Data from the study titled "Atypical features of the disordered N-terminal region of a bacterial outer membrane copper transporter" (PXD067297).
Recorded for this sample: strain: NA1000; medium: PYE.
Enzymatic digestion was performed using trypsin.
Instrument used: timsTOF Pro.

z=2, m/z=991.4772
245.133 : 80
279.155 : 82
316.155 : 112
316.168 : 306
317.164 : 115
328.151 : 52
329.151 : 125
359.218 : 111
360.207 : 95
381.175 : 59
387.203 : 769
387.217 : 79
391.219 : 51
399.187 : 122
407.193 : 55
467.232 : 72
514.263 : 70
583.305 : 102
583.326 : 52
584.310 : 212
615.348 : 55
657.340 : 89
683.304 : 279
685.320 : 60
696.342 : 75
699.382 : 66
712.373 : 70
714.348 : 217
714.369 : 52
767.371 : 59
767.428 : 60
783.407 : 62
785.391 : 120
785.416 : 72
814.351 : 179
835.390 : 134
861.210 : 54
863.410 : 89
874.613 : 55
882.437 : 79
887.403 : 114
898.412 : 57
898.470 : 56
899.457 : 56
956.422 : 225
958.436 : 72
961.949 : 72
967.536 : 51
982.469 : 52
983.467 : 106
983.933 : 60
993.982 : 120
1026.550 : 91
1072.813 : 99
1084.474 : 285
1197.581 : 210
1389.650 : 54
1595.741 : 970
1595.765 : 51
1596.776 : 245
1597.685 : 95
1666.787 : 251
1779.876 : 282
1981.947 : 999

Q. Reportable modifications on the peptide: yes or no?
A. Nope.

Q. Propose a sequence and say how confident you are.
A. AMLAPTEALQAAMFEEMK
Estimated confidence: 0.99
Lower-ranked matches: none close

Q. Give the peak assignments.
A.
1981.947	prec
1595.741	y14
387.203	b4
316.168	b3
1084.474	y9
1779.876	y16
683.304	y5
1666.787	y15
956.422	y8
714.348	b7
1197.581	y10
814.351	y6
399.187	internal-APTE
785.391	b8
245.133	internal-ML
696.342	b7-18
767.371	b8-18
898.470	b9
407.193	y3
328.151	internal-PTE
982.469	prec-18^2

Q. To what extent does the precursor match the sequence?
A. The theoretical m/z is 991.4752, which gives an error of +2.0 ppm.